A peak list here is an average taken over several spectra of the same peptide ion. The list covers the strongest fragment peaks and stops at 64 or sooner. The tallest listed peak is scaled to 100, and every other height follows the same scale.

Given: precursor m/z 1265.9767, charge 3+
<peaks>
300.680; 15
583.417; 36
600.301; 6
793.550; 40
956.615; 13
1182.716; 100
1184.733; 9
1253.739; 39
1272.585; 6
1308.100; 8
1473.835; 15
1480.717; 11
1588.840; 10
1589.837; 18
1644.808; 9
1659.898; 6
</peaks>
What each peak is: 583.417: y5, 793.550: y7, 956.615: y8, 1182.716: y10, 1253.739: y11, 1473.835: y13, 1588.840: y14, 1659.898: y15, 1480.717: b12, 600.301: int PEYPL, 1589.837: y14 13C
Best match: SIDREKYEQFALYGYATTADGYAPEYPLPLIIK
Estimated probability: 90%
Lower-ranked matches: none found
Theoretical neutral mass: 3794.9083 Da | Matched intensity: 86% | Cleavages seen: 9 of 32 | Source protein: Desmocollin-1 (DSC1, Q08554) | Residues: 199-231 | Organism: Homo sapiens

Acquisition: organism=Homo sapiens. The experiment used HCD for fragmentation.